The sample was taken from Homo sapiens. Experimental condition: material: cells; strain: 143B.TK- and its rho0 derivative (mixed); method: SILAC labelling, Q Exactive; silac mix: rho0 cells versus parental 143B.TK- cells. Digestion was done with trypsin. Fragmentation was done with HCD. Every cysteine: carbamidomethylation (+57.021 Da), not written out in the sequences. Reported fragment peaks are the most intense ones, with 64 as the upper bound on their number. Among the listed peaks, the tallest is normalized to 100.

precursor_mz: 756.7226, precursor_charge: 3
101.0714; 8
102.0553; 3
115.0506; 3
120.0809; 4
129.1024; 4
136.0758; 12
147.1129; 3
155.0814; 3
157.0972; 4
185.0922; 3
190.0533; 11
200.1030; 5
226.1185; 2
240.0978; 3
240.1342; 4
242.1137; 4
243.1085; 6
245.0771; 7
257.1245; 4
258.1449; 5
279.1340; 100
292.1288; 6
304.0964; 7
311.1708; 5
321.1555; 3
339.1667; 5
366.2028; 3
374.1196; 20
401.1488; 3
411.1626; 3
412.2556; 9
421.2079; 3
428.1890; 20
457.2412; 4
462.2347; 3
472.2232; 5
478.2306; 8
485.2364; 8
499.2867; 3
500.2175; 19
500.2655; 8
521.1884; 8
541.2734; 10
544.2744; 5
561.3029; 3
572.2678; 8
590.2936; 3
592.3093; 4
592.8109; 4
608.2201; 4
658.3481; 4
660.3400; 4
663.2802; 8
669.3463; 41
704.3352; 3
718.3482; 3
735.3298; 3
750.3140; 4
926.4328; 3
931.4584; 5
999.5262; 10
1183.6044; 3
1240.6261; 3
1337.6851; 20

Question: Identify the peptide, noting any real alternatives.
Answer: {"[Carbamyl]-AQQGLYQVPGPSPQFQSPPAK": 0.99}

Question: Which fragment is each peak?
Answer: y1+ 147.1129, y4+ 412.2556, y5+ 499.2867, y9+ 999.5262, y9++ 500.2655, y11+ 1183.6044, y11++ 592.3093, y12+ 1240.6261, y13+ 1337.6851, y13++ 669.3463, b1+ 115.0506, b2+ 243.1085, b4+ 428.1890, b5+ 541.2734, b6+ 704.3352, b8+ 931.4584, y1-H2O+ 129.1024, y13-H2O++ 660.3400, b4-NH3+ 411.1626, GPS internal 242.1137, PGPS internal 339.1667, QGLY internal 462.2347, imm Q 101.0714, imm F 120.0809, imm Y 136.0758, y11++ isotope 592.8109

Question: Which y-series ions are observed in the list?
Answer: y1, y4, y5, y9, y11, y12 and y13.

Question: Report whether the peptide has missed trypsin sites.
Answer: None were missed.

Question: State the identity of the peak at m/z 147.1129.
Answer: mz=147.1129; ion=y1+; description=the last residue (K), charge 1+